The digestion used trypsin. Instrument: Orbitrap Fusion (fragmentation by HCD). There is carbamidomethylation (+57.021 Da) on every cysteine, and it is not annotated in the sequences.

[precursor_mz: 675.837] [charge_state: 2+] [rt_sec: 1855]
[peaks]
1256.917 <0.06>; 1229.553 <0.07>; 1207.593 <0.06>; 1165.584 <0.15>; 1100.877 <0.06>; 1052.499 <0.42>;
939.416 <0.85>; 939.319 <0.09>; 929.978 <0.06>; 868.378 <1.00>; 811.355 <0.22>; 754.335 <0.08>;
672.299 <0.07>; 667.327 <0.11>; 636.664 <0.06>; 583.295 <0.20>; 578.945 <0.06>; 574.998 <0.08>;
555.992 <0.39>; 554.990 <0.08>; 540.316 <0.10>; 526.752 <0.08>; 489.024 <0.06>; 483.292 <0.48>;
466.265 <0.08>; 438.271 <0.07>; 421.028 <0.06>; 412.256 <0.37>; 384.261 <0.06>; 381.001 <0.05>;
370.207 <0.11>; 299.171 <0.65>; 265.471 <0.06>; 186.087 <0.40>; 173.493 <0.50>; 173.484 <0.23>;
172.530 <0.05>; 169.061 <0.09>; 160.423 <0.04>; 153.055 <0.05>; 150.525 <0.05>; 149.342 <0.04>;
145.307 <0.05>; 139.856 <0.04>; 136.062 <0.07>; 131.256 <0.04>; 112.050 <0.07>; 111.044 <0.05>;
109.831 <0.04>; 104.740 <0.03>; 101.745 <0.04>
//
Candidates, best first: {"GQILAGGDVDYSR": "very strong"}
Modified residues: none | Bond coverage: 6 of 12
Ions assigned: y(8) = 868.378, y(9) = 939.416, b(3) = 299.171, b(5) = 483.292, y(10) = 1052.499, b(2) = 186.087, b(4) = 412.256, y(7) = 811.355, y(11) 2+ = 583.295, y(11) = 1165.584, prec-NH3 2+ = 667.327, b(6) = 540.316, b(2)-NH3 = 169.061, y(10) 2+ = 526.752, y(6) = 754.335, b(5)-NH3 = 466.265, a(4) = 384.261